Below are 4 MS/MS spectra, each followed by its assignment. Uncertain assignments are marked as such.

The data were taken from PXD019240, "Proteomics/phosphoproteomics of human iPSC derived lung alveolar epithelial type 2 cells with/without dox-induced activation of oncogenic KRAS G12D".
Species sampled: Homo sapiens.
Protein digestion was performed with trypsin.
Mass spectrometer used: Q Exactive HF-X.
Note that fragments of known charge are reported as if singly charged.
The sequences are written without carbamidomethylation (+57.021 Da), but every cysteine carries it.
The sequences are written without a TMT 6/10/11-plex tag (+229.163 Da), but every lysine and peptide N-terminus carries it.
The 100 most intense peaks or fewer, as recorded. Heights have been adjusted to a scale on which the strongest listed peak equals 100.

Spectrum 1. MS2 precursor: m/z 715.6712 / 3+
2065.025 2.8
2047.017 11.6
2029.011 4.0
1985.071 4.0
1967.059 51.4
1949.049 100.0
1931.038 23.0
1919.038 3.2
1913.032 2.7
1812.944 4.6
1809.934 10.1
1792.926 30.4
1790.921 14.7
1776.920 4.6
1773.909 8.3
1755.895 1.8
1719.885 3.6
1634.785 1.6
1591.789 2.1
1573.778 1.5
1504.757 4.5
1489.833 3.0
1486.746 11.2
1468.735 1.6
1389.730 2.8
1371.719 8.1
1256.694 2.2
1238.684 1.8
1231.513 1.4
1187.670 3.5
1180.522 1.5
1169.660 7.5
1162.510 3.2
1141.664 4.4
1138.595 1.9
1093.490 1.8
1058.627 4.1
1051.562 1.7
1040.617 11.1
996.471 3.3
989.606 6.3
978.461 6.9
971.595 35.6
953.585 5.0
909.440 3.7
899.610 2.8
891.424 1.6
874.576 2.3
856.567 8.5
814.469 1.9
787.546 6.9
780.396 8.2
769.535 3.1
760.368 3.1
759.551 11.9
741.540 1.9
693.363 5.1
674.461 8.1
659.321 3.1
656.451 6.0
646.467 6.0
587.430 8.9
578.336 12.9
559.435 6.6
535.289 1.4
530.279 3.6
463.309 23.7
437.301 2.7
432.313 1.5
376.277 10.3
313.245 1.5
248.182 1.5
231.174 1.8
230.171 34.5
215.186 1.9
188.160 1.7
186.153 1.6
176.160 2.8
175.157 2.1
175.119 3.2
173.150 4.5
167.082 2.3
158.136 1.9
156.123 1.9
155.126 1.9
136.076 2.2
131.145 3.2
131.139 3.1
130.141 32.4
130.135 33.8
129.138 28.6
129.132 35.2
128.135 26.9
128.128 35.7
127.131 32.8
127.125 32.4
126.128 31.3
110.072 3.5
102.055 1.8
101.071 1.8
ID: KSLS(+79.97)DS(+79.97)ESDDSK
Reliability: 85%
Other candidates: KSLS(+79.97)DSES(+79.97)DDSK [10%]
Bonds covered: 10 of 11
From protein: Chromobox protein homolog 3 (CBX3, Q13185)
Position in protein: 92-103
Assignments under the best match: 102.055 = imm(E) | 126.128 = reporter ion | 127.125 = reporter ion | 127.131 = reporter ion | 128.128 = reporter ion | 128.135 = reporter ion | 129.132 = reporter ion | 129.138 = reporter ion | 130.135 = reporter ion | 130.141 = reporter ion | 131.139 = reporter ion | 131.145 = reporter ion | 230.171 = whole tag | 231.174 = whole tag M+1 | 376.277 = y1 | 463.309 = y2 | 535.289 = b5++ | 559.435 = a1 | 578.336 = y3 | 587.430 = b1 | 646.467 = a2 | 656.451 = b2-H2O | 674.461 = b2 | 693.363 = y4 | 759.551 = a3 | 769.535 = b3-H2O | 780.396 = y5 | 787.546 = b3 | 856.567 = b4-H3PO4 | 891.424 = y6-H2O | 909.440 = y6 | 971.595 = b5-H3PO4 | 978.461 = y7-H3PO4 | 1051.562 = b5-H2O | 1093.490 = y8-H3PO4 | 1138.595 = b6-H3PO4

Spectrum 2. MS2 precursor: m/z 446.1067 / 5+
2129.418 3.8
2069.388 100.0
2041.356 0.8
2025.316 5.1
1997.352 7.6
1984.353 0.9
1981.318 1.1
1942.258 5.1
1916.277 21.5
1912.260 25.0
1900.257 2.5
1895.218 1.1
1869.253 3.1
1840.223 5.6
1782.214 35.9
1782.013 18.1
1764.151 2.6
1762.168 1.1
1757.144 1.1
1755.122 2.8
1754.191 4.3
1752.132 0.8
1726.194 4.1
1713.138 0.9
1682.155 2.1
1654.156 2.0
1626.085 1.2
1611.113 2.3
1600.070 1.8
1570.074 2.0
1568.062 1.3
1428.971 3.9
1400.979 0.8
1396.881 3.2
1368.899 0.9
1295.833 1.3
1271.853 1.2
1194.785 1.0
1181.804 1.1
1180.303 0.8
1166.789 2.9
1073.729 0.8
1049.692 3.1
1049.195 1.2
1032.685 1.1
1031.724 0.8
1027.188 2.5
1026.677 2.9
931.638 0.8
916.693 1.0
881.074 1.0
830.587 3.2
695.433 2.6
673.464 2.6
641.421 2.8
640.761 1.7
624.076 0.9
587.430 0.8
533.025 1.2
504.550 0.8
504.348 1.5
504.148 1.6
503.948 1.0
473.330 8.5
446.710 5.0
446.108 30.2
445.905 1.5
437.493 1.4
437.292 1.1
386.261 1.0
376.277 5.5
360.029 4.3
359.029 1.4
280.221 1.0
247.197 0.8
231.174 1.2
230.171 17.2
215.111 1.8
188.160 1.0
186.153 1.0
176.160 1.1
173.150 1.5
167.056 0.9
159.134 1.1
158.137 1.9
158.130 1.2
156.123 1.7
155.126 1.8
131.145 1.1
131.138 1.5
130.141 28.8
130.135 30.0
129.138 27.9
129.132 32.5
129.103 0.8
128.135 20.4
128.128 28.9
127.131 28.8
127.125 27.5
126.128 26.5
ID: GKNLKKPAPK
Reliability: 90%
Bonds covered: 3 of 9
From protein: Supervillin (SVIL, O95425)
Position in protein: 2093-2102
Assignments: 126.128 = reporter ion | 127.125 = reporter ion | 127.131 = reporter ion | 128.128 = reporter ion | 128.135 = reporter ion | 129.132 = reporter ion | 129.138 = reporter ion | 130.135 = reporter ion | 130.141 = reporter ion | 131.138 = reporter ion | 131.145 = reporter ion | 230.171 = whole tag | 231.174 = whole tag M+1 | 376.277 = y1 | 446.108 = precursor^5 | 473.330 = y2 | 641.421 = y4 | 1568.062 = b6-H2O | 1726.194 = a8 | 1754.191 = b8

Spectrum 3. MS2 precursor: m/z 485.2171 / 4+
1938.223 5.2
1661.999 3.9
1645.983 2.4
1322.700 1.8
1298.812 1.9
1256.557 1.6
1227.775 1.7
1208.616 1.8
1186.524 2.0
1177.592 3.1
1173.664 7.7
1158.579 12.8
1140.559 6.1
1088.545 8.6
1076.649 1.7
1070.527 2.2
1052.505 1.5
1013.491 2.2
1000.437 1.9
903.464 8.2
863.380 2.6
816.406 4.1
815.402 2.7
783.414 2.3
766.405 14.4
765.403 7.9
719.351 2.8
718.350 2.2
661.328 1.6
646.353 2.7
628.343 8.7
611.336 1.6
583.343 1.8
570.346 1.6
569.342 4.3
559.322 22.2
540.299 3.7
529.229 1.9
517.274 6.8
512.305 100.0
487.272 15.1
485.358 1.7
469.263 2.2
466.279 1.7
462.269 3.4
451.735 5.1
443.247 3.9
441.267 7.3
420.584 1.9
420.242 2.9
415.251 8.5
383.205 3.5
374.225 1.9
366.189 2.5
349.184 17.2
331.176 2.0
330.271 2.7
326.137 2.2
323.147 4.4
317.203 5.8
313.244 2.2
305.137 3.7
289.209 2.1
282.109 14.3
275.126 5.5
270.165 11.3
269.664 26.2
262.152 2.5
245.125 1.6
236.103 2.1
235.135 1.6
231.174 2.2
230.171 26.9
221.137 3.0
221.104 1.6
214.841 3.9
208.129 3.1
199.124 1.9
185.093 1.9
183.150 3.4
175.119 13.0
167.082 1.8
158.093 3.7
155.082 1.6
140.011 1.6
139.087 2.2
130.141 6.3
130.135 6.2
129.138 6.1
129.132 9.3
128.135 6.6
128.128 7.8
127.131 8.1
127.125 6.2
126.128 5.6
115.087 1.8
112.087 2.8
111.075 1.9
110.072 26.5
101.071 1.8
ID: STS(+79.97)PAGQHHS(+79.97)PISSR
Reliability: 80%
Other candidates: ST(+79.97)SPAGQHHS(+79.97)PISSR [20%]
From protein: Zinc finger CCCH domain-containing protein 13 (ZC3H13, Q5T200)
Position in protein: 316-330
Assignments under the best match: 101.071 = imm(Q) | 110.072 = imm(H) | 111.075 = imm(H) M+1 | 112.087 = imm(R-NH3) | 126.128 = reporter ion | 127.125 = reporter ion | 127.131 = reporter ion | 128.128 = reporter ion | 128.135 = reporter ion | 129.132 = reporter ion | 129.138 = reporter ion | 130.135 = reporter ion | 130.141 = reporter ion | 158.093 = y1-NH3 | 175.119 = y1 | 230.171 = whole tag | 231.174 = whole tag M+1 | 245.125 = y2-NH3 | 262.152 = y2 | 289.209 = a1 | 317.203 = b1 | 323.147 = internal GQH | 331.176 = y3-H2O | 349.184 = y3 | 383.205 = y7-H3PO4++ | 451.735 = y8-H3PO4++ | 462.269 = y4 | 487.272 = b3-H3PO4 | 559.322 = y5 | 628.343 = y6-H3PO4 | 765.403 = y7-H3PO4 | 863.380 = y7 | 1000.437 = y8 | 1158.579 = y11-H3PO4 | 1256.557 = y11

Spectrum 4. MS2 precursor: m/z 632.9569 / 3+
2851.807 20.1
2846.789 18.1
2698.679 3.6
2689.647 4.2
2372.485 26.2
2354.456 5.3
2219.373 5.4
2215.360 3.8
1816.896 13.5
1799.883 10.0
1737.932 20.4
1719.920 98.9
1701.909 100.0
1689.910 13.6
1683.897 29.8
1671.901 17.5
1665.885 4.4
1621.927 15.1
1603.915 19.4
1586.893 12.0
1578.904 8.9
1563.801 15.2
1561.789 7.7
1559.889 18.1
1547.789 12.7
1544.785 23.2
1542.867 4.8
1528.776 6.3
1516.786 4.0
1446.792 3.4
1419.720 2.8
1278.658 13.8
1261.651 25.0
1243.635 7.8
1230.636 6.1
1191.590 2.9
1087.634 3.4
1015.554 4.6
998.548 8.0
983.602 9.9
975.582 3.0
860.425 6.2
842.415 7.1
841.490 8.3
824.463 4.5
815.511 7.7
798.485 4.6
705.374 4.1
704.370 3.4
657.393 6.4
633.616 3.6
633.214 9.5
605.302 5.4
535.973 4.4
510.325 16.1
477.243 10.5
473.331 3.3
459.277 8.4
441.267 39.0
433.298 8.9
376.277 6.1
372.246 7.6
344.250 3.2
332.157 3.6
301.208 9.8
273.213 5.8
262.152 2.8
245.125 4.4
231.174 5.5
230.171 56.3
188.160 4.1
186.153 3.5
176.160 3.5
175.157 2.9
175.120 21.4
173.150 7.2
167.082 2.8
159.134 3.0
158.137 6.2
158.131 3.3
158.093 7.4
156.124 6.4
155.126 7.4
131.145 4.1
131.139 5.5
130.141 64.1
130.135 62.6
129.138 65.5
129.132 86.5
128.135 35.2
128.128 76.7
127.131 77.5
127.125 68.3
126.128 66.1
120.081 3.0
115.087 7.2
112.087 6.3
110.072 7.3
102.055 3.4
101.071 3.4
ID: AAS(+79.97)PFRSS(+79.97)VQGASSR
Reliability: 50%
Other candidates: AAS(+79.97)PFRS(+79.97)SVQGASSR [40%]
From protein: BAG family molecular chaperone regulator 3 (BAG3, O95817)
Position in protein: 262-276
Assignments under the best match: 101.071 = imm(Q) | 112.087 = imm(R-NH3) | 120.081 = imm(F) | 126.128 = reporter ion | 127.125 = reporter ion | 127.131 = reporter ion | 128.128 = reporter ion | 128.135 = reporter ion | 129.132 = reporter ion | 129.138 = reporter ion | 130.135 = reporter ion | 130.141 = reporter ion | 131.139 = reporter ion | 131.145 = reporter ion | 158.093 = y1-NH3 | 175.120 = y1 | 230.171 = whole tag | 231.174 = whole tag M+1 | 245.125 = y2-NH3 | 262.152 = y2 | 273.213 = a1 | 301.208 = b1 | 332.157 = y3-NH3 | 344.250 = a2 | 372.246 = b2 | 441.267 = b3-H3PO4 | 477.243 = y5 | 605.302 = y6 | 704.370 = y7 | 841.490 = b6-H3PO4 | 860.425 = y9-H3PO4